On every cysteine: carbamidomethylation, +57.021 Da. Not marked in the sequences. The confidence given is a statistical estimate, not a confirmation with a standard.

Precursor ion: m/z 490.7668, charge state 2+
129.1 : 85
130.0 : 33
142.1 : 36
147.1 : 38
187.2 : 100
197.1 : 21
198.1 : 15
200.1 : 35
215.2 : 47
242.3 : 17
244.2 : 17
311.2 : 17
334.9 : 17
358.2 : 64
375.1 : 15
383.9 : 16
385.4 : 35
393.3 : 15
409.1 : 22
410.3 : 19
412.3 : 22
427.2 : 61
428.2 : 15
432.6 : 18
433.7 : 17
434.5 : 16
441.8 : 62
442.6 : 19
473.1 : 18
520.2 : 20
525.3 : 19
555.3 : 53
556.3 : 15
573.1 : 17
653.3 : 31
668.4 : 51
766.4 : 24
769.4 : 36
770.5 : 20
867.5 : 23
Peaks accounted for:
ion	m/z
y1 +K	147.1
y3 +PN	358.2
y5 +KS[Phospho]	653.3
y6 +I	766.4
y6^2	383.9
y7 +T	867.5
b2 +IT	215.2
y1-H2O	129.1
y2-NH3	244.2
y4-H3PO4	427.2
y5-H3PO4	555.3
y6-H3PO4	668.4
y6-H3PO4^2	334.9
y7-H3PO4	769.4
y7-H3PO4^2	385.4
b2-H2O	197.1
a2	187.2
b5-H3PO4 or y4	525.3
p-H3PO4^2	441.8
y4-H3PO4 M+1	428.2
y5-H3PO4 M+1	556.3
y7-H3PO4 M+1	770.5
ID: ITIKS[Phospho]PNK [99%]
Modifications: phosphorylation on S5
Share of listed intensity explained: 70%
Bonds covered: 5 of 7
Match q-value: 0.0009
Precursor neutral mass: 979.519 Da
Order not fixed by the main ion series: K4-S5, P6-N7

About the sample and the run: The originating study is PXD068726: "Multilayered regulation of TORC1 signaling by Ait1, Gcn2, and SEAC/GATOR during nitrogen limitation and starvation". Species of origin: Saccharomyces cerevisiae. Protein digestion was performed with trypsin. The data come from Orbitrap Fusion Lumos. Fragment m/z values are accurate only to about 0.5.